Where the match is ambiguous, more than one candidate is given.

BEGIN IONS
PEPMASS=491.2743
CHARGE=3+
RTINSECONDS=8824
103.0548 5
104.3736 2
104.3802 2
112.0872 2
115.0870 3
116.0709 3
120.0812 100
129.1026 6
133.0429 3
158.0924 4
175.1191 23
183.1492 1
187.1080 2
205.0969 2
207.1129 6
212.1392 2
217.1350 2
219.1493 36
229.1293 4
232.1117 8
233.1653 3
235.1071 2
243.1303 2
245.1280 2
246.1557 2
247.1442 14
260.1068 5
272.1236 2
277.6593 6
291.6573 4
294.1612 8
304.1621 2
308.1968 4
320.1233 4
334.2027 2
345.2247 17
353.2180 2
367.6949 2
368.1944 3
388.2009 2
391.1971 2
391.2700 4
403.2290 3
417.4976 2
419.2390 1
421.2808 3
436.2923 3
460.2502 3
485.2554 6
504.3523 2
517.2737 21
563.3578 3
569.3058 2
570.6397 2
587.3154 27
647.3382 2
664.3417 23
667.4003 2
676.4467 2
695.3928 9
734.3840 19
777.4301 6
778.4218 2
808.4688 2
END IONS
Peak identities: imm(F) 120.0812; y_6 664.3417; y_1 175.1191; y_5 517.2737; y_3 345.2247; b_6 695.3928; a_2 232.1117; b_4 485.2554; y_7 777.4301; b_2 260.1068; y_1-NH3 158.0924; y_2-NH3 229.1293; internal FGD 320.1233; internal PPI 308.1968; b_5²⁺ 291.6573; y_4 460.2502; internal KPPI 436.2923; internal PPII 421.2808; a_1 133.0429; b_7 808.4688; y_2 246.1557; imm(R-NH3) 112.0872; b_4²⁺ 243.1303; internal FG 205.0969; b_3 388.2009; a_6 667.4003; internal GDV 272.1236
First choice: C[+57.0215]VKPPIIFGDVAR (99%)
Chemical formula: C67H110N18O17S; Monoisotopic mass: 1470.8017 Da; Mass error: -0.4 ppm; Explained intensity: 58%; Bonds covered: 11 of 12; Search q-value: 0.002; Source protein: 5-methyltetrahydropteroyltriglutamate--homocysteine methyltransferase (metE, Q7WKM7); Order not fixed by the main ion series: C1-V2

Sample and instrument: Sample source (organism): Bordetella bronchiseptica. Experimental condition: material: cells; medium: Stainer-Scholte medium. For digestion, trypsin was used. Instrument for these spectra: Q Exactive.